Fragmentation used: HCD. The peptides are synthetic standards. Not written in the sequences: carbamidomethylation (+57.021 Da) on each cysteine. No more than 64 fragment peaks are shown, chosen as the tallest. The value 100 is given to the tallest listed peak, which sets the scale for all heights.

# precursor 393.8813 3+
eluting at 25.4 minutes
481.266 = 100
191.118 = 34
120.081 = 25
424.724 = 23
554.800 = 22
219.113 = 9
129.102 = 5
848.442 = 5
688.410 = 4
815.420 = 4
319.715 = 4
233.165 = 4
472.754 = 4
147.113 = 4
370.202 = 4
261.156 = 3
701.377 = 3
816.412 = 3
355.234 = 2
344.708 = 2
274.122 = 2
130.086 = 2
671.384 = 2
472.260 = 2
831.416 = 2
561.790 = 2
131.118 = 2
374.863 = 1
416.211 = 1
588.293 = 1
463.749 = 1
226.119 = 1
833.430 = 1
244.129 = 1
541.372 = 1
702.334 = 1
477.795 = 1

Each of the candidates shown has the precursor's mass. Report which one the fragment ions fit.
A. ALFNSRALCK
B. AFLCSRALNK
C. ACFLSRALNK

Which one? B, AFLCSRALNK. b and y ions matched: 4 for A, 9 for B and 5 for C.

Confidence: 99%
Peaks accounted for: 120.081 immonium F | 129.102 y(1)-H2O | 130.086 y(1)-NH3 | 147.113 y(1) | 191.118 a(2) | 219.113 b(2) | 244.129 y(2)-NH3 | 261.156 y(2) | 274.122 LC internal | 344.708 y(6)^2 | 370.202 y(9)^3 | 416.211 y(7)-NH3^2 | 424.724 y(7)^2 | 472.260 y(8)-H2O^2 | 472.754 y(8)-NH3^2 | 481.266 y(8)^2 | 554.800 y(9)^2 | 671.384 y(6)-NH3 | 688.410 y(6) | 831.416 y(7)-NH3 | 848.442 y(7)